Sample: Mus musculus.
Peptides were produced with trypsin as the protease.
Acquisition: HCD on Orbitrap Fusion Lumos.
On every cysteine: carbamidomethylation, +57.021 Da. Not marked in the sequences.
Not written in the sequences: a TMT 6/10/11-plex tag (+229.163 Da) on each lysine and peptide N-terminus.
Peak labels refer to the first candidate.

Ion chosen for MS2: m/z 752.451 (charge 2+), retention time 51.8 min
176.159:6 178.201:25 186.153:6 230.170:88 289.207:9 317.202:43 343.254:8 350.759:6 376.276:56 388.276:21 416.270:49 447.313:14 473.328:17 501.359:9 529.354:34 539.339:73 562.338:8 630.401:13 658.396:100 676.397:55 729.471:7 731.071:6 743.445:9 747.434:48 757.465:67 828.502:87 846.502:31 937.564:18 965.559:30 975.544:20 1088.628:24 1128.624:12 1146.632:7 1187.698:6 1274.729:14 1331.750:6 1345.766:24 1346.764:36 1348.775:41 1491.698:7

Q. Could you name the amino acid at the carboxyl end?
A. Lysine, symbol K.

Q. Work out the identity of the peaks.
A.
intact tag 230.17
a1 289.21
b1 317.20
y1 376.28
a2 388.28
b2 416.27
a3 501.36
b3 529.35
y2 539.34
a4 630.40
b4 658.40
y3 676.40
a5 729.47
prec-H2O^2 743.45
y4 747.43
b5 757.47
b6 828.50
y5 846.50
a7 937.56
b7 965.56
y6 975.54
y7 1088.63
b8 1128.62
y8 1187.70

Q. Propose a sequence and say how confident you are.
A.
* SVLEVAHYK	0.99

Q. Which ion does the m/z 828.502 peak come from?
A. m/z 828.502 is identified as b6, representing the first 6 residues (SVLEVA), charge 1+.